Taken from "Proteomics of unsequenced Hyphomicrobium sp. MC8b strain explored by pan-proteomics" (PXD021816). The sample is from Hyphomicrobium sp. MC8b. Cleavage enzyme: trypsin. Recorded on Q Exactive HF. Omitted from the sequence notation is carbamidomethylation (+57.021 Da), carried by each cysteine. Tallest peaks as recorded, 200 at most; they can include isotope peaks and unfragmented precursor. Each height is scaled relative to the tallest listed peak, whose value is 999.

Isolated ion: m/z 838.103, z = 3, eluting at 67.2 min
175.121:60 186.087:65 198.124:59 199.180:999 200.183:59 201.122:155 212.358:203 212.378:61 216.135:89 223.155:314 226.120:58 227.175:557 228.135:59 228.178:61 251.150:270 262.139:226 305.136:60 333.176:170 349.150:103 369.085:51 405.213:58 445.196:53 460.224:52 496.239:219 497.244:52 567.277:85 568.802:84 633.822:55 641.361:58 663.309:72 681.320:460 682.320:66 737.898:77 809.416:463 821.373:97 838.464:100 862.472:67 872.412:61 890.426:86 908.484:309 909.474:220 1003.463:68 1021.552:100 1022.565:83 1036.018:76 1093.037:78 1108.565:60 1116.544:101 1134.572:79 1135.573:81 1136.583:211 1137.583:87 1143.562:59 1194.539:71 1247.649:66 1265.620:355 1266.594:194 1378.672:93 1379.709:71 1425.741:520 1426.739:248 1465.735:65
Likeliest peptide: LLAGSKYEGQSLEDIVKNAYADK
Posterior probability: 99%
Share of listed intensity explained: 63%; Bonds covered: 16 of 22; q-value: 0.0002; Source protein: Superoxide dismutase (SAMN04488557_0734, A0A1I7MY84); Observed mass: 2511.287 Da; Residues the ladder does not order: A3-S5, K6-Y7, G9-Q10, D22-K23
Identified fragments:
* 199.180 = a2
* 227.175 = b2
* 809.416 = y7
* 681.320 = y6
* 1265.620 = y11
* 908.484 = y8
* 262.139 = y2
* 496.239 = y4
* 1136.583 = y10
* 333.176 = y3
* 201.122 = SL internal
* 349.150 = NAY internal
* 1116.544 = b11-H2O
* 1021.552 = y9
* 216.135 = SK internal
* 1137.583 = y10 isotope
* 890.426 = y16++
* 567.277 = y5
* 568.802 = y10++
* 1135.573 = b11 isotope
* 1134.572 = b11
* 1036.018 = y18++
* 663.309 = y6-H2O
* 862.472 = b8
* 682.320 = y6 isotope
* 1247.649 = b12
* 186.087 = GQ internal
* 1465.735 = y13
* 228.178 = b2 isotope
* 1143.562 = y21++
* 198.124 = SK-H2O internal
* 200.183 = a2 isotope
* 405.213 = y7++
* 497.244 = y4 isotope